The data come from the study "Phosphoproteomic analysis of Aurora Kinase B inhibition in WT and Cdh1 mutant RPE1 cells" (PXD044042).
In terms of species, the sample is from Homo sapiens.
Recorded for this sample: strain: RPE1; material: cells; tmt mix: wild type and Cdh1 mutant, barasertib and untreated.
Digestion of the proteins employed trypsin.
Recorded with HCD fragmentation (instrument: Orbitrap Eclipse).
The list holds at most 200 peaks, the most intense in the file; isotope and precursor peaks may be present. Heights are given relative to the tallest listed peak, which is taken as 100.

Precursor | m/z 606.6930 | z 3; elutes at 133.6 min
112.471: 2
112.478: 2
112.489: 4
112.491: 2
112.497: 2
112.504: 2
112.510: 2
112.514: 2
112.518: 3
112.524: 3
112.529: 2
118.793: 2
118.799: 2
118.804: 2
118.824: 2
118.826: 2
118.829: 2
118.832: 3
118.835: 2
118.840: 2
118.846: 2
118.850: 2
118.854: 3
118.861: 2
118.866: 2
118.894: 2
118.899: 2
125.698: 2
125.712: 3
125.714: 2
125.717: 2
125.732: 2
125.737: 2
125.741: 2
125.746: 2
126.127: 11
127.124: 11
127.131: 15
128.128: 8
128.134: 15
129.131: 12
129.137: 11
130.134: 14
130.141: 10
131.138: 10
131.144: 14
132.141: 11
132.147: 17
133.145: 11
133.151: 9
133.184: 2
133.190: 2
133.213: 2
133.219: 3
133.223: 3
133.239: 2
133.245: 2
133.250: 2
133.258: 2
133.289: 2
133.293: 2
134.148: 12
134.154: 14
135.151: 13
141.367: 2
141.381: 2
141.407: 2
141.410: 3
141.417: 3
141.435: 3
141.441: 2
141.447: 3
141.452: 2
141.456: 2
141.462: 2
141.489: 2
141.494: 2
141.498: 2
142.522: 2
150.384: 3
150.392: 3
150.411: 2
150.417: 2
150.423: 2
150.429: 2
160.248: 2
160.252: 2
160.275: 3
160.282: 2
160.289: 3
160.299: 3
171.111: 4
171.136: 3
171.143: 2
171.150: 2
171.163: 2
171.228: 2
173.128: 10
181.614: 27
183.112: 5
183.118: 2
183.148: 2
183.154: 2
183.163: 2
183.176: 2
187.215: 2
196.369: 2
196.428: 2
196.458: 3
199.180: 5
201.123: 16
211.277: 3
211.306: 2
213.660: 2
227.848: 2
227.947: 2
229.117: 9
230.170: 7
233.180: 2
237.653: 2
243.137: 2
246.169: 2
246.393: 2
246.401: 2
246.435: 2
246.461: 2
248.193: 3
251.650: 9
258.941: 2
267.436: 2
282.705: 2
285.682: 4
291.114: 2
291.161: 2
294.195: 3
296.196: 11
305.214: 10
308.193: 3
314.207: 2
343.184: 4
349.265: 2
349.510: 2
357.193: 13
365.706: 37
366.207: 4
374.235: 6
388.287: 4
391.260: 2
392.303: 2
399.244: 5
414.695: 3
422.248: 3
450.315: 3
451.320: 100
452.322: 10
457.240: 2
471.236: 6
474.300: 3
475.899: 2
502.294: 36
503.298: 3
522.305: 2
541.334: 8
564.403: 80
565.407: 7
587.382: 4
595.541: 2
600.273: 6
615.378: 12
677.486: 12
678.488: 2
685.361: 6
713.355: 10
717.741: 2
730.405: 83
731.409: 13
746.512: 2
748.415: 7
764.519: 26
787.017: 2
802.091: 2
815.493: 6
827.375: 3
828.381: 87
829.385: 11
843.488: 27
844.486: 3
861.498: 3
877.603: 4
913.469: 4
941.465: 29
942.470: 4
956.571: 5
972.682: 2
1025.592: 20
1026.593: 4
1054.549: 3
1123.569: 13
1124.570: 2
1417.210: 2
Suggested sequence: [TMTpro]-S[Phospho]QLDILSLLK[TMTpro] (0.99)
Molecular formula: C67[13C]14H143N14[15N]4O25P
Monoisotopic mass: 1817.0560 Da
Share of listed intensity explained: 66%
Bonds covered: 8 of 9
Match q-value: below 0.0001
Species: Homo sapiens
Neutral mass: 1817.057 Da
Order not shown by the fragments: S1-Q2
Marked peaks: 126.127 reporter, 127.124 reporter, 127.131 reporter, 128.128 reporter, 128.134 reporter, 129.131 reporter, 129.137 reporter, 130.134 reporter, 130.141 reporter, 131.138 reporter, 131.144 reporter, 132.141 reporter, 132.147 reporter, 133.145 reporter, 133.151 reporter, 134.148 reporter, 134.154 reporter, 135.151 reporter, 173.128 int LS-CO, 183.112 int LS-H2O, 201.123 int LS, 229.117 int LD, 282.705 y2(2+), 296.196 int ILS-H2O, 305.214 whole tag, 314.207 int ILS, 451.320 y1, 452.322 y1+i, 502.294 b2-H3PO4, 503.298 b2-H3PO4+i, 564.403 y2, 565.407 y2+i, 600.273 b2, 615.378 b3-H3PO4, 677.486 y3, 678.488 y3+i, 685.361 a3, 713.355 b3, 730.405 b4-H3PO4, 731.409 b4-H3PO4+i, 746.512 y4-H2O, 764.519 y4, 828.381 b4, 829.385 b4+i, 843.488 b5-H3PO4, 844.486 b5-H3PO4+i, 877.603 y5, 913.469 a5, 941.465 b5, 942.470 b5+i, 956.571 b6-H3PO4, 972.682 y6-H2O, 1054.549 b6, 1123.569 b7-H2O, 1124.570 b7-H2O+i